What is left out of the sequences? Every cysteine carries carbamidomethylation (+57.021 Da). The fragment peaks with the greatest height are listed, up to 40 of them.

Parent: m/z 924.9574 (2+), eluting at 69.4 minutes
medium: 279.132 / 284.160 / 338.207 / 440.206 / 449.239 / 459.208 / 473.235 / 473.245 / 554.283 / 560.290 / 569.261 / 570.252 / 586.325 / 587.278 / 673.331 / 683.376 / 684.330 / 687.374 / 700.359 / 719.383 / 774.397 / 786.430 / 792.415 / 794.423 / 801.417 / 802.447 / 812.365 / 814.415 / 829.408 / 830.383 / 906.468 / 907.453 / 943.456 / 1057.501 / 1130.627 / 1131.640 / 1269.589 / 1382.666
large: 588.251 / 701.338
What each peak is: 588.251 (b5+) | 701.338 (b6+) | 792.415 (y7+) | 570.252 (b5-H2O+) | 943.456 (b8+) | 687.374 (internal PDLFLT) | 1057.501 (b9+) | 814.415 (b7+) | 459.208 (b4+) | 586.325 (internal PDLFL) | 1382.666 (b12+) | 1269.589 (b11+) | 774.397 (y7-H2O+) | 906.468 (y8+) | 449.239 (y4-H2O+)
Peptide candidates: {"LSEEEILENPDLFLTS": "confident"}
Modified residues: none
Theoretical neutral mass: 1847.9040 Da
Matched intensity: 53%
Bond coverage: 8 of 15
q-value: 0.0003
Protein match: Reticulocalbin-2 (RCN2, Q14257)
Protein's organism: Homo sapiens
Observed mass: 1847.900 Da
Residues the ladder does not order: L1-E4, P10-D11, F13-S16

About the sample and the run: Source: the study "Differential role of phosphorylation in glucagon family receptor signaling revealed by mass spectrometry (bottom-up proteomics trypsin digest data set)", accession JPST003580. organism=Homo sapiens. Sample conditions: strain: FreeStyle 293-F; material: cells; treatment: vehicle (DMSO); time: 10 min. The digest was prepared with trypsin.